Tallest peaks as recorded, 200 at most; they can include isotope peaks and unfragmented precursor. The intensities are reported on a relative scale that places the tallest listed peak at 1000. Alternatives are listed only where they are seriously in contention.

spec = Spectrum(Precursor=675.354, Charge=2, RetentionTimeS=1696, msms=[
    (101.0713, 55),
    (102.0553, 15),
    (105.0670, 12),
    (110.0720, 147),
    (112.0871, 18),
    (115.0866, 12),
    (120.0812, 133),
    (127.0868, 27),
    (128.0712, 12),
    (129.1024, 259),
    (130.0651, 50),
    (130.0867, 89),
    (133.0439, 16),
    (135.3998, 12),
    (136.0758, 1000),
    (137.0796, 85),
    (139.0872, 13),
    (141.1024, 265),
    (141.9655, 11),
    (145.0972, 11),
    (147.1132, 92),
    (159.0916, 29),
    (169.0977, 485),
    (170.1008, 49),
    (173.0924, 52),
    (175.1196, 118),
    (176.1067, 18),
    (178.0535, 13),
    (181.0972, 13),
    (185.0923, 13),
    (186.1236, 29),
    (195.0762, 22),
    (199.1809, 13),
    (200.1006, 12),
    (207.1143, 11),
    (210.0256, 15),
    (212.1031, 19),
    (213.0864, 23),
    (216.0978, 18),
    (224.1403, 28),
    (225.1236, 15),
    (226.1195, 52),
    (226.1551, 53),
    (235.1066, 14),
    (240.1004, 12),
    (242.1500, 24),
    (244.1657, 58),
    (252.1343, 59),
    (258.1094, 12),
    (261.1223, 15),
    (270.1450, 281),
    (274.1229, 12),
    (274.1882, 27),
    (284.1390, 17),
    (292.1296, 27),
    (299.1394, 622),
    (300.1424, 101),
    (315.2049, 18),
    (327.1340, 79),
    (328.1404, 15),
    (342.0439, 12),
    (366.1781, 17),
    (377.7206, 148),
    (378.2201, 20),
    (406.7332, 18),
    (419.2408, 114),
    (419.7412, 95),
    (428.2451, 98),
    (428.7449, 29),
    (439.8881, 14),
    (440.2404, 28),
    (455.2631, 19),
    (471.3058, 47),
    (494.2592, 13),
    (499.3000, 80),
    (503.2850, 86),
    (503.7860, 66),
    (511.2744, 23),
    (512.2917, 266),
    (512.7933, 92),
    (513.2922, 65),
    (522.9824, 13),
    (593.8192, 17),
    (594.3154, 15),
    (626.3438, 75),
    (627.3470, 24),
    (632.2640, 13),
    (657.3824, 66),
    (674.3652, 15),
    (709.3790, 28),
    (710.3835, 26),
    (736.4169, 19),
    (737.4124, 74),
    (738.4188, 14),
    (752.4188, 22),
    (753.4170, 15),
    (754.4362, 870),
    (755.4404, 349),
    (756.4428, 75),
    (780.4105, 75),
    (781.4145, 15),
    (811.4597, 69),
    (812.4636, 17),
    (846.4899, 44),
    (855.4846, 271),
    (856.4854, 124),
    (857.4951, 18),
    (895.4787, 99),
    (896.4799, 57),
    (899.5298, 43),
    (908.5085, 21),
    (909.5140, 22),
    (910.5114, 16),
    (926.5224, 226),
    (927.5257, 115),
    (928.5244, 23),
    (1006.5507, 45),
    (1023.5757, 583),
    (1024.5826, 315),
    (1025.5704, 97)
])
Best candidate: YYPATPWRAPK (near certain)
PTMs: none | Calculated monoisotopic mass: 1348.6928 Da | Cleavages seen: 10 of 10 | Protein match: Voltage-dependent calcium channel subunit alpha-2/delta-2 (CACNA2D2, Q9NY47) | Organism: Homo sapiens | Observed mass: 1348.693 Da | Order not fixed by the main ion series: none
Fragment ions: 112.0871: imm(R-NH3), 129.1024: y1-H2O, 130.0867: y1-NH3, 136.0758: imm(Y), 137.0796: imm(Y) isotope, 141.1024: int PA-CO, 145.0972: int AT-CO, 147.1132: y1, 159.0916: imm(W), 169.0977: int PA, 170.1008: int PA isotope, 173.0924: int AT, 226.1551: y2-H2O, 244.1657: y2, 252.1343: int PAT-H2O, 261.1223: int YP, 270.1450: int PAT, 284.1390: int PW, 299.1394: a2, 300.1424: a2 isotope, 315.2049: y3, 327.1340: b2, 328.1404: b2 isotope, 377.7206: y6++, 378.2201: y6++ isotope, 419.2408: y7-H2O++, 419.7412: y7-H2O++ isotope, 428.2451: y7++, 428.7449: y7++ isotope, 440.2404: int PWR, 471.3058: y4, 503.2850: y9-H2O++, 503.7860: y9-H2O++ isotope, 511.2744: int PWRA, 512.2917: y9++, 512.7933: y9++ isotope, 513.2922: y9++ 2nd isotope, 593.8192: y10++, 594.3154: y10++ isotope, 657.3824: y5, 709.3790: int PATPWR, 710.3835: int PATPWR isotope, 737.4124: y6-NH3, 738.4188: y6-NH3 isotope, 754.4362: y6, 755.4404: y6 isotope, 756.4428: y6 2nd isotope, 855.4846: y7, 856.4854: y7 isotope, 857.4951: y7 2nd isotope, 908.5085: y8-H2O, 909.5140: y8-H2O isotope, 910.5114: y8-H2O 2nd isotope, 926.5224: y8, 927.5257: y8 isotope, 928.5244: y8 2nd isotope, 1006.5507: y9-NH3, 1023.5757: y9, 1024.5826: y9 isotope

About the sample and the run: Species: Homo sapiens. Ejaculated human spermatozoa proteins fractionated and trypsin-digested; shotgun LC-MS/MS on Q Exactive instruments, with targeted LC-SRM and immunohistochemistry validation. Conditions of this sample: material: ejaculated spermatozoa. Enzymatic digestion was performed using trypsin. Note that fragmentation was by HCD.